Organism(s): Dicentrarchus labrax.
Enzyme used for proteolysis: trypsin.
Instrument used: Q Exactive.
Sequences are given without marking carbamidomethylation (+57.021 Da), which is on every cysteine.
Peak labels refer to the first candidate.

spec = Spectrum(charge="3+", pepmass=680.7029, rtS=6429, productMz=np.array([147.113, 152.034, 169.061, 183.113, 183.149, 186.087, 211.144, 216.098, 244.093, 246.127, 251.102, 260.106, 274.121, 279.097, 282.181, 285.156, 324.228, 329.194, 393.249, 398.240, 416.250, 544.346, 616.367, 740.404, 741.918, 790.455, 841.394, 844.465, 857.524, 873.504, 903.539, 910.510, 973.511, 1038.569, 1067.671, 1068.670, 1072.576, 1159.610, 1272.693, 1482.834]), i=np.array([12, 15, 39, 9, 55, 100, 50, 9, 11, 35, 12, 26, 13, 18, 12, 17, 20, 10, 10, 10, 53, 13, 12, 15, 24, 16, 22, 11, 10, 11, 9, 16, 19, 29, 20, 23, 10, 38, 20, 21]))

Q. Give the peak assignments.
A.
147.113,y1
416.250,y4
544.346,y5
844.465,y7
973.511,y8
1072.576,y9
1159.610,y10
1272.693,y11
1482.834,y13
741.918,y13++
186.087,b2
285.156,b3
398.240,y4-H2O
169.061,b2-NH3
183.149,internal-LP-CO
211.144,internal-LP
216.098,internal-EN-CO
244.093,internal-EN
246.127,internal-CL-CO
260.106,internal-VC
274.121,internal-CL
324.228,internal-LPI

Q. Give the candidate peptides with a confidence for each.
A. GQVCLPIISVENWKPATK, very strong

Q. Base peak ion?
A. Peak m/z 186.087 -> b2: the first 2 residues (GQ), charge 1+.